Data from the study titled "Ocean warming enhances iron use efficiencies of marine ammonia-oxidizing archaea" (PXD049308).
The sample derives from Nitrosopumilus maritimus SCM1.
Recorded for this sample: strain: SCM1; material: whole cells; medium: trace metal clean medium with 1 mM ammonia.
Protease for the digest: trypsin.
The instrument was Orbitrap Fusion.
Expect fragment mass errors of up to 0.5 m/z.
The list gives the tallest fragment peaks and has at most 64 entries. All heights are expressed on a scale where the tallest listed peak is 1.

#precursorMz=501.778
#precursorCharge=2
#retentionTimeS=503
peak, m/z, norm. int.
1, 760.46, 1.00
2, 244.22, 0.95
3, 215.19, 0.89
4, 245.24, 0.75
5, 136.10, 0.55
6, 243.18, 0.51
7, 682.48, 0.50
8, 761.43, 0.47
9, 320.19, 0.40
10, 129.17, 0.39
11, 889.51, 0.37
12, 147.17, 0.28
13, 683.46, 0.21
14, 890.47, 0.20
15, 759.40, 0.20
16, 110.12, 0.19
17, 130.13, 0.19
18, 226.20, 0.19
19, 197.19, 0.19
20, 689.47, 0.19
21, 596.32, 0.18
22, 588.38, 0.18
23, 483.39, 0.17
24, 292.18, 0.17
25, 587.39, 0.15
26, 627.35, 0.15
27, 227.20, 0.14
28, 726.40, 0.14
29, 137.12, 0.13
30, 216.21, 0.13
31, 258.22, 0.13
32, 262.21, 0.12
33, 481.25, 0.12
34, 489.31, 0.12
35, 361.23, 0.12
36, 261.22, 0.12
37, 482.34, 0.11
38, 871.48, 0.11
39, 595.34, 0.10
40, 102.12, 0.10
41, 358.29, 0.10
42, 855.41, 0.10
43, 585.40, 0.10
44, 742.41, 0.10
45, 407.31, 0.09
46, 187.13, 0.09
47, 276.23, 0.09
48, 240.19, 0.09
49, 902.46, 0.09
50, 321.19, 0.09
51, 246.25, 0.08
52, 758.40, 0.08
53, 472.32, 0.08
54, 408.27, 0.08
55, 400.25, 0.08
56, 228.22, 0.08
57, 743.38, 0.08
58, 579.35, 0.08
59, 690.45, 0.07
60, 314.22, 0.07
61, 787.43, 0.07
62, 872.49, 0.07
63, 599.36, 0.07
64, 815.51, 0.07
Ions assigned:
| m/z | ion |
|---|---|
| 147.17 | y1 +K |
| 262.21 | y2 +D |
| 361.23 | y3 +V |
| 489.31 | y4 +Q |
| 588.38 | y5 +V |
| 689.47 | y6 +T |
| 760.46 | y7 +A |
| 889.51 | y8 +E |
| 243.18 | b2 +IE |
| 314.22 | b3 +A |
| 129.17 | y1-H2O |
| 472.32 | y4-NH3 |
| 742.41 | y7-H2O |
| 871.48 | y8-H2O |
| 215.19 | a2 |
| 690.45 | y6 M+1 |
| 761.43 | y7 M+1 |
| 890.47 | y8 M+1 |
Leading candidate: IEATVQVDK
Match probability: 99%
Chemical formula: C43H75N11O16
Theoretical neutral mass: 1001.5393 Da
Cleavages seen: 8 of 8
Protein: Nitrogen regulatory protein P-II (Nmar_1523, A9A4W5)
Location: 6-14
Taxon: Nitrosopumilus maritimus
Precursor neutral mass: 1001.541 Da